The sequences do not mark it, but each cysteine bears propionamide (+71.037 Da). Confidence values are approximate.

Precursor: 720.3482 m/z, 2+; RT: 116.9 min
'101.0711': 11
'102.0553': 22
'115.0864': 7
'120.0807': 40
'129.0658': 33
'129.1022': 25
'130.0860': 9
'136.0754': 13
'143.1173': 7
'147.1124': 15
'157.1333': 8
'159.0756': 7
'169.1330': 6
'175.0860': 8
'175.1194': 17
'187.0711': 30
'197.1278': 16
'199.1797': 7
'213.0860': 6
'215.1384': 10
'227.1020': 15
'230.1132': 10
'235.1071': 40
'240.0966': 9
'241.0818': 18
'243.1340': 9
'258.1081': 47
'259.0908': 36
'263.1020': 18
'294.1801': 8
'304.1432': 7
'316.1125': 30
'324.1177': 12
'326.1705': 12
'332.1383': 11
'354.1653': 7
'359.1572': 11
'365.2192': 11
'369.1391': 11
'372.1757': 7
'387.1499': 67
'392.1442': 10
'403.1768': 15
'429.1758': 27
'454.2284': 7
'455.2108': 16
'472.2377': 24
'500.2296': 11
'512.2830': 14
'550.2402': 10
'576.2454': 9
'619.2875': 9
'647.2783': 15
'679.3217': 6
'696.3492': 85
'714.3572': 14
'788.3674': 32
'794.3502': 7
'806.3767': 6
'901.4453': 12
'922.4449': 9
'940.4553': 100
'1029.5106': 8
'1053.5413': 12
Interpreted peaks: 101.07 (a2+), 102.06 (imm. E), 120.08 (imm. F), 129.07 (b2+), 129.10 (y1-H2O+), 130.09 (y1-NH3+), 147.11 (y1+), 230.11 (a3+), 240.10 (b3-H2O+), 258.11 (b3+), 294.18 (y2+), 316.11 (int(GEE)), 354.17 (int(EEI-H2O)), 359.16 (a4+), 365.22 (y3+), 369.14 (b4-H2O+), 372.18 (int(EEI)), 387.15 (b4+), 429.18 (int(PEW(+15.99))), 472.24 (a5+), 500.23 (b5+), 512.28 (y4+), 576.25 (int(PEW(+15.99)F)), 647.28 (int(PEW(+15.99)FA)), 714.36 (y5+), 794.35 (int(PEW(+15.99)FAF)), 922.44 (y7-H2O+), 940.46 (y7+), 1053.54 (y8+)
Candidates:
1. AGEEIPEW(+15.99)FAFK, strong
Modified residues: oxidation on W8; Chemical formula: C69H94N14O20; Precursor error: +3.4 ppm; Share of listed intensity explained: 54%; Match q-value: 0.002; Precursor neutral mass: 1438.682 Da; Stretches of unproven order: A1-G2, P6-E7

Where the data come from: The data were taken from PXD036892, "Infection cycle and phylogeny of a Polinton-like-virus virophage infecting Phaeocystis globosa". The proteins underwent trypsin digestion. The fragmentation method was HCD.